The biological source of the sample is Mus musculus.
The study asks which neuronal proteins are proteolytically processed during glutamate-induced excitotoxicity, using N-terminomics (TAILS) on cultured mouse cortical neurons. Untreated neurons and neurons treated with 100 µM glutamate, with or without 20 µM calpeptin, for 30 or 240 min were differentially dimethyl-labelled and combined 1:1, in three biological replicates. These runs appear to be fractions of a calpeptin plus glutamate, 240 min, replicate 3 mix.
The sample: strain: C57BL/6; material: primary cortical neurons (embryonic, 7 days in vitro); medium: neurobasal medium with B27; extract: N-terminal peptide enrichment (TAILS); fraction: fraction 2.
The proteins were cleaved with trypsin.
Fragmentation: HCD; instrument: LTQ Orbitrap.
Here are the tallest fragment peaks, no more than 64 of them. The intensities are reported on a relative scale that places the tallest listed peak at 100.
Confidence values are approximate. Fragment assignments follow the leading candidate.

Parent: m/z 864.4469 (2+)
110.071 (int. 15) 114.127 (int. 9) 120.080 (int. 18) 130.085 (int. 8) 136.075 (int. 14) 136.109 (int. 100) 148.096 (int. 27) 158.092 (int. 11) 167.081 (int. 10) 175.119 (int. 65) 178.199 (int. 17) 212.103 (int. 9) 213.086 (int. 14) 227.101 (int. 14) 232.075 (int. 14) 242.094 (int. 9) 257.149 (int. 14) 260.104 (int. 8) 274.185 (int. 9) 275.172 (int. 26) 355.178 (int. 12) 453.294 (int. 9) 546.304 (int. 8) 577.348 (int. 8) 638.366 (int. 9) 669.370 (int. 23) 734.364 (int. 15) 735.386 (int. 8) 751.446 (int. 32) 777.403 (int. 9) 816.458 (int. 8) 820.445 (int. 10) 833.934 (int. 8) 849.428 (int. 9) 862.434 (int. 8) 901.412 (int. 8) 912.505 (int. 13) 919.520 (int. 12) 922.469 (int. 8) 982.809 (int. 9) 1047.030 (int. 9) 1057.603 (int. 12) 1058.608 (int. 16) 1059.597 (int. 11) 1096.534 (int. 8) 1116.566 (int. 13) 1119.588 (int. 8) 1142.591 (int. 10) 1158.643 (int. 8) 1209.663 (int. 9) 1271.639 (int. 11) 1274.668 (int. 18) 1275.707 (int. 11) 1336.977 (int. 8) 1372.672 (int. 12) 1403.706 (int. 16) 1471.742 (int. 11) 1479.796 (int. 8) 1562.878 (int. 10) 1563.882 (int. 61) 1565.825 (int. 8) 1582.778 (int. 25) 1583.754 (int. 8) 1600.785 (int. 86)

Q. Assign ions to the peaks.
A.
y(1)+ +R: 175.12
y(5)+: 638.37
y(6)+ +I: 751.45
y(9)+ +FED: 1142.59
y(10)+ +E: 1271.64
y(11)+ +T: 1372.67
y(12)+ +V: 1471.74
y(13)+ +E: 1600.79
b(2)+ +[Dimethyl]-VE: 257.15
b(13)++: 777.40
y(1)-NH3+: 158.09
y(13)-H2O+: 1582.78
y(13)-NH3+: 1583.75
Imm-F: 120.08
Imm-Y: 136.08

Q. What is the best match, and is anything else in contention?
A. [Dimethyl]-VEVTEFEDIK[Dimethyl]SGYR
P(correct): 0.90

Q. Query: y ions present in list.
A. y1, y5, y6, y9, y10, y11, y12 and y13.

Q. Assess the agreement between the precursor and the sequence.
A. The deviation from the calculated m/z of 864.4462 is +0.9 ppm.

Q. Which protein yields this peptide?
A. Protein SET (Set, Q9EQU5), residues 122 to 135.